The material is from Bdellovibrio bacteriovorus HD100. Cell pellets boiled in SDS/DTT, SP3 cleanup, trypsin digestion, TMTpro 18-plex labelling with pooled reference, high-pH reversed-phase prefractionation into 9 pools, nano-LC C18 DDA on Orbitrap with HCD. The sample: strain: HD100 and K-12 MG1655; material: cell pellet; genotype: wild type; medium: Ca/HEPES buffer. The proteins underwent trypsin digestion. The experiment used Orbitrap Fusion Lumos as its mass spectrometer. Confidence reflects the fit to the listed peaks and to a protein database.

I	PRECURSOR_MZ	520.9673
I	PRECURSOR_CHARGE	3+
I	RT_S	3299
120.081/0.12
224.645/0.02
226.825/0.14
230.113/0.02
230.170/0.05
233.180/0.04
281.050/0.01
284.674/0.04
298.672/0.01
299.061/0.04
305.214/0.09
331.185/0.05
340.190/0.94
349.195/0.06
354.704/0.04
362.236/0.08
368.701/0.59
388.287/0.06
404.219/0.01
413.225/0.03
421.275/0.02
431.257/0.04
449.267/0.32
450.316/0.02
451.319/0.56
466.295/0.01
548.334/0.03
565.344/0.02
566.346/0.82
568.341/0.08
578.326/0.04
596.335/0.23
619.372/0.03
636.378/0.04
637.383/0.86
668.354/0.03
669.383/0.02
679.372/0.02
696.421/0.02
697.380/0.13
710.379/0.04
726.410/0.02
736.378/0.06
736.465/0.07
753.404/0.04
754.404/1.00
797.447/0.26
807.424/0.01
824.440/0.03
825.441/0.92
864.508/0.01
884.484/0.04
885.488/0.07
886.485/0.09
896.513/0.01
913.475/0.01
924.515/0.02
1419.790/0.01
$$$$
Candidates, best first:
- (tmtpro)-GSFTGAVADK(tmtpro) (confident, 99%)
Modified residues: a TMTpro tag on the N-terminus and a TMTpro tag on K10; Chemical formula: C57[13C]14H115N13[15N]4O21; Mass error: -0.2 ppm; Neutral mass: 1559.880 Da; Residues whose order the peaks leave open: none
Interpreted peaks:
451.319	y1
566.346	y2
637.383	y3
864.508	y6
362.236	b1
449.267	b2
596.335	b3
697.380	b4
754.404	b5
825.441	b6
924.515	b7
548.334	y2-H2O
619.372	y3-H2O
431.257	b2-H2O
578.326	b3-H2O
679.372	b4-H2O
807.424	b6-H2O
421.275	a2
568.341	a3
669.383	a4
726.410	a5
797.447	a6
896.513	a7
230.113	internal TGA
120.081	immonium F
305.214	whole tag